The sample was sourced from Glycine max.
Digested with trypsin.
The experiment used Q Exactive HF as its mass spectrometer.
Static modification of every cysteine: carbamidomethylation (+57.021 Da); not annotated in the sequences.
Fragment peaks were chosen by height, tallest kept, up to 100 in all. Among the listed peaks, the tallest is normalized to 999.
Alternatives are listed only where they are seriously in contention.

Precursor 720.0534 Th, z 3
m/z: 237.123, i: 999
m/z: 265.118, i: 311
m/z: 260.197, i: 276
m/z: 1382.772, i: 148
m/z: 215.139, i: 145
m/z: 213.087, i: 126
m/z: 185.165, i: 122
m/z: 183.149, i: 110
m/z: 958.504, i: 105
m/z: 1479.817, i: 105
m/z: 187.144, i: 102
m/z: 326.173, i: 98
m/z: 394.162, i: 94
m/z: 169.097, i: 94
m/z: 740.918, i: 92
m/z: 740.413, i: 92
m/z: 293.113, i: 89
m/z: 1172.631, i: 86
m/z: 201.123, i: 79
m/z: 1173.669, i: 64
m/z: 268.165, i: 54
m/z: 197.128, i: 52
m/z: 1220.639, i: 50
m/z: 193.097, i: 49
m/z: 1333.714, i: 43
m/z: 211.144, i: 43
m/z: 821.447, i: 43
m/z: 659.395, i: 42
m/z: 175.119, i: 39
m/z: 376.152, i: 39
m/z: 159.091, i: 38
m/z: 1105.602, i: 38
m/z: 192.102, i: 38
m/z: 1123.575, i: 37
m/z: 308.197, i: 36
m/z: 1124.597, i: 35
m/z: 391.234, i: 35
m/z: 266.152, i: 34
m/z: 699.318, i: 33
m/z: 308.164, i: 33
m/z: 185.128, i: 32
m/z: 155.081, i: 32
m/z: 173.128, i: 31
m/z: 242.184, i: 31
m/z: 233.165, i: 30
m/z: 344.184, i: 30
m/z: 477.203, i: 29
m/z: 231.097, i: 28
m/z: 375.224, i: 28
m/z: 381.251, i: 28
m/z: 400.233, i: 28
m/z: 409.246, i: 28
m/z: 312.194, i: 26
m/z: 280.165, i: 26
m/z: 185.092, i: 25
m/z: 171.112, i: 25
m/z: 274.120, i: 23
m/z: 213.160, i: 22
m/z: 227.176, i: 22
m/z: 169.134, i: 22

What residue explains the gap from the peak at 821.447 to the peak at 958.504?
The gap equals 137.057 and corresponds to histidine (H), which has a residue mass of 137.059.

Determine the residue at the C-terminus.
Lysine, K.

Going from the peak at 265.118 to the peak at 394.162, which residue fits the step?
Between the peaks lies a gap of 129.044, matching glutamate (E), for which the residue mass is 129.043.

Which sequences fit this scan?
TYETLAPPITLHFEGLDLK (almost certain)

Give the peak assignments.
a(2) at 237.123 | b(2) at 265.118 | y(2) at 260.197 | y(12) at 1382.772 | int(TL) at 215.139 | int(ET-H2O) at 213.087 | int(PI-CO) at 183.149 | y(8) at 958.504 | y(13) at 1479.817 | int(TL-CO) at 187.144 | int(ETL-H2O) at 326.173 | b(3) at 394.162 | int(AP) at 169.097 | y(13)++ iso1 at 740.918 | y(13)++ at 740.413 | int(YE) at 293.113 | y(10) at 1172.631 | int(TL-H2O) at 197.128 | int(PI) at 211.144 | y(7) at 821.447 | b(3)-H2O at 376.152 | int(PPI) at 308.197 | int(APP) at 266.152 | int(LA) at 185.128 | y(2)-H2O at 242.184 | int(ETL) at 344.184 | b(4)-H2O at 477.203 | int(ET) at 231.097 | y(3) at 375.224 | int(PPIT) at 409.246 | int(PIT) at 312.194 | int(GL) at 171.112